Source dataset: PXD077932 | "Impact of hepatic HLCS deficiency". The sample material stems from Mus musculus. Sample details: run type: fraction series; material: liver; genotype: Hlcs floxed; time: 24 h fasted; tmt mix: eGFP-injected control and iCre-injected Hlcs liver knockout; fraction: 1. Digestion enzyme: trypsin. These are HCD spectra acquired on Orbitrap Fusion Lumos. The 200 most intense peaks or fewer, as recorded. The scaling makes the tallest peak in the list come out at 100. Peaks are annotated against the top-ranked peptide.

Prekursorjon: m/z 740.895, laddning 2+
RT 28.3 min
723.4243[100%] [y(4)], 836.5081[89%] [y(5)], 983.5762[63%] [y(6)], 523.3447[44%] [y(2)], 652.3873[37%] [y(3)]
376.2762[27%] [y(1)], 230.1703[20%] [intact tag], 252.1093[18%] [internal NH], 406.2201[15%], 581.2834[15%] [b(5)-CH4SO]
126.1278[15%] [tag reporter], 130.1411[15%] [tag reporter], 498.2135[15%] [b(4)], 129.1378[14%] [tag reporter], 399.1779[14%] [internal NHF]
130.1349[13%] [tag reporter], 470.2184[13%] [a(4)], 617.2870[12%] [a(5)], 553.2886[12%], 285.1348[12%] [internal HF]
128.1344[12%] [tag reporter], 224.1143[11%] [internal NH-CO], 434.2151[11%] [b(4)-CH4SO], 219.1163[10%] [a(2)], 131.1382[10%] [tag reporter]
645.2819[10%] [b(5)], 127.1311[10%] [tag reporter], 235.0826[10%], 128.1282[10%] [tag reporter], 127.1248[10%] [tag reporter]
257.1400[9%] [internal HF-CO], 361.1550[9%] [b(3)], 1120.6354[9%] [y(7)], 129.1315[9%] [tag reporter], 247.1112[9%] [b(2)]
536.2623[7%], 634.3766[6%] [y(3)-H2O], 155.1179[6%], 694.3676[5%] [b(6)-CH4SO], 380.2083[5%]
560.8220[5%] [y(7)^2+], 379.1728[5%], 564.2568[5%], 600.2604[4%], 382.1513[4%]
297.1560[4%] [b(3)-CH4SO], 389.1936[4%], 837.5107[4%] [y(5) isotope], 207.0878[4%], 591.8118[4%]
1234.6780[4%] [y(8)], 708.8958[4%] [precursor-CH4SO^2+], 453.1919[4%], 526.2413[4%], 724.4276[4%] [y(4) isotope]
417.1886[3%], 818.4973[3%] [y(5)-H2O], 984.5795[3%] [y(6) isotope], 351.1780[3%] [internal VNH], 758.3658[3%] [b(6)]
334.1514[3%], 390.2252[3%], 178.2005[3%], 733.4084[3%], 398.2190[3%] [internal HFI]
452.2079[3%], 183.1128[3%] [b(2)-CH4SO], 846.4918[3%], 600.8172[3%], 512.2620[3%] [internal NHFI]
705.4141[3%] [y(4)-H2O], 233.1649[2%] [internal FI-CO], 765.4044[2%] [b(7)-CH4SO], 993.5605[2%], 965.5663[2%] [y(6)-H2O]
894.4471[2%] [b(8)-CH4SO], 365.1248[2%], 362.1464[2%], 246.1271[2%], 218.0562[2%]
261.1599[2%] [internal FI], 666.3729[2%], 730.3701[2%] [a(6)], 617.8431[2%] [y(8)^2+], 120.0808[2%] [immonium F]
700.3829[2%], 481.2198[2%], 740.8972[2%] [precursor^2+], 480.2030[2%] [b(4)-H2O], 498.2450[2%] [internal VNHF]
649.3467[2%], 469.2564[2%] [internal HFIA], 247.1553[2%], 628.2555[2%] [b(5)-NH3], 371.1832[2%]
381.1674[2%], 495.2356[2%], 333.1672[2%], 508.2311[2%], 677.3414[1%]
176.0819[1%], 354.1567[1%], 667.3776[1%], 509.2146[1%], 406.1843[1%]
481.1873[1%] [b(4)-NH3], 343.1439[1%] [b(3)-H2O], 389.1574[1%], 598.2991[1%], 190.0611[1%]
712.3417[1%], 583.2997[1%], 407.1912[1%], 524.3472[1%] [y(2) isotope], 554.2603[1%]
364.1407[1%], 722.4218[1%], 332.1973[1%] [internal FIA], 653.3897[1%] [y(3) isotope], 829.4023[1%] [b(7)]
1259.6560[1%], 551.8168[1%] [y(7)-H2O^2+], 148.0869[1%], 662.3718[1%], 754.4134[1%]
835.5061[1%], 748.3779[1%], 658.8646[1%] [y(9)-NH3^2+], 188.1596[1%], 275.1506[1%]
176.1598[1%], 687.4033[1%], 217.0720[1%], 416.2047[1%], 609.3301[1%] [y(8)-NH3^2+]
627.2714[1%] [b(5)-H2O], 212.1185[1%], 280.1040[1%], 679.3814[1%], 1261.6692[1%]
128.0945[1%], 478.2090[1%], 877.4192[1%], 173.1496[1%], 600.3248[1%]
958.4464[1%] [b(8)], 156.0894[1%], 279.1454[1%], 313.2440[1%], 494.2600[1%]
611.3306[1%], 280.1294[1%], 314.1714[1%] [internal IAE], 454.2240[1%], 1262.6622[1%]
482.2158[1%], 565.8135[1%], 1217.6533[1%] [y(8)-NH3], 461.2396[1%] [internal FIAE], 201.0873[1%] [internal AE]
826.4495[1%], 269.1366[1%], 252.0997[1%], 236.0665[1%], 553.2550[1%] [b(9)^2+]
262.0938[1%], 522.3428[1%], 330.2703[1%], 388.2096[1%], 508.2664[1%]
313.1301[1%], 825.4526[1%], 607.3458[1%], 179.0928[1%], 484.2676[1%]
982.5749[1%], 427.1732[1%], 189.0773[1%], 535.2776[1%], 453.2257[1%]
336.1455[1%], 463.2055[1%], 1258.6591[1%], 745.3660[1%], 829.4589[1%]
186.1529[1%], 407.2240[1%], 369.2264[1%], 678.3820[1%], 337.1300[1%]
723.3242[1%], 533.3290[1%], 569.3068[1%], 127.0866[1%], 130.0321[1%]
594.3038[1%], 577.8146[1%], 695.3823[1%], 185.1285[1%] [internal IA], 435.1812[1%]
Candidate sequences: {"M(ox)VNHFIAEFK(tmt)": "99%"}
Mods: oxidation on M1 and a TMT 6/10/11-plex tag on K10 | Intensity explained: 78% | Backbone bonds with an ion: 8 of 9 | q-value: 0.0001 | From protein: Heat shock cognate 71 kDa protein (Hspa8, P63017) | Taxon: Mus musculus | Neutral mass: 1479.775 Da